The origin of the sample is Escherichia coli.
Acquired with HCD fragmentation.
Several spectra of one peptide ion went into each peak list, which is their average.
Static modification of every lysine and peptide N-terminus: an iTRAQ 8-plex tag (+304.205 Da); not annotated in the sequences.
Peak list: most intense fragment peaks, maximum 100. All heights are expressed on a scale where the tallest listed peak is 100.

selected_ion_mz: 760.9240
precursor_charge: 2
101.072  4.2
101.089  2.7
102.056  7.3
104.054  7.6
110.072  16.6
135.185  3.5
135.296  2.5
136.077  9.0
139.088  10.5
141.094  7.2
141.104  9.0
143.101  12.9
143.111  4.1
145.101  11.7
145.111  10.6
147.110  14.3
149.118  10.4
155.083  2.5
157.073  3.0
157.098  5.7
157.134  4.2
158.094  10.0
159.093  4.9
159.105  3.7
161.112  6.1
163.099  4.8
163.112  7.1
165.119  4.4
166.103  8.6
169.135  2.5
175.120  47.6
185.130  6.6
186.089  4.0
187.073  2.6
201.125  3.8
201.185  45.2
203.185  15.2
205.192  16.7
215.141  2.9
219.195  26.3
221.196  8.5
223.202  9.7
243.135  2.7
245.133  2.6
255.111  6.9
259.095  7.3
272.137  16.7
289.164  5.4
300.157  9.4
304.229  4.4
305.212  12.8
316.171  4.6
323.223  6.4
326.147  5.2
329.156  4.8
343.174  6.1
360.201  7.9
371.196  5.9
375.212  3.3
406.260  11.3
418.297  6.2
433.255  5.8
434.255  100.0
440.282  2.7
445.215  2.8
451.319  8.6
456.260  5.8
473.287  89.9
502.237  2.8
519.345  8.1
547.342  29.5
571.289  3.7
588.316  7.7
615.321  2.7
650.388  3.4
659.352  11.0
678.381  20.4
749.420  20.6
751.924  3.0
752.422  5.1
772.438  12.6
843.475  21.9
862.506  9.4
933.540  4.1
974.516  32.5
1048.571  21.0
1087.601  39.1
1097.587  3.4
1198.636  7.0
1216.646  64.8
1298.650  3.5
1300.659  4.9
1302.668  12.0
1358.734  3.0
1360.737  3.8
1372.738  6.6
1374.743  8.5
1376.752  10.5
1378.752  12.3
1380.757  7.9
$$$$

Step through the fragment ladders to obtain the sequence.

The neutral mass calculated from the precursor m/z 760.9240 and charge 2+ is 1519.833 Da.

y ions, from the C-terminus, starting at water plus a proton (19.018):
y1 175.120: +156.102 = R
y2 289.164: +114.044 = N
y3 360.201: +71.037 = A
y4 473.287: +113.086 = L/I
y5 588.316: +115.029 = D
y6 659.352: +71.036 = A
y7 772.438: +113.086 = L/I
y8 843.475: +71.037 = A
y9 974.516: +131.041 = M
y10 1087.601: +113.085 = L/I
From the final y ion to the full peptide (MH+): 433.24 = E with the terminal +304.21

From the N-terminus, the b series, with one proton (1.007) as its origin:
b1 434.255: +433.248 = E with the terminal +304.21
b2 547.342: +113.087 = L/I
b3 678.381: +131.039 = M
b4 749.420: +71.039 = A
b5 862.506: +113.086 = L/I
b6 933.540: +71.034 = A
b7 1048.571: +115.031 = D

For the matched peptide, EIMALADLANR, the calculated mass is 1519.834 Da. The ladders do not distinguish L from I.

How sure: 99%
Fragment assignments: 175.120 (y1), 289.164 (y2), 360.201 (y3), 473.287 (y4), 588.316 (y5), 659.352 (y6), 772.438 (y7), 843.475 (y8), 974.516 (y9), 1087.601 (y10), 434.255 (b1), 547.342 (b2), 678.381 (b3), 749.420 (b4), 862.506 (b5), 933.540 (b6), 1048.571 (b7), 158.094 (y1-NH3), 272.137 (y2-NH3), 343.174 (y3-NH3), 456.260 (y4-NH3), 571.289 (y5-NH3), 406.260 (a1), 519.345 (a2), 650.388 (a3), 751.924 (precursor-H2O++), 752.422 (precursor-NH3++), 157.134 (int AL-CO), 185.130 (int AL), 186.089 (int AN), 187.073 (int AD), 245.133 (int IM), 300.157 (int LAD), 316.171 (int IMA), 371.196 (int ALAD), 102.056 (immonium E), 104.054 (immonium M), 305.212 (tag ion)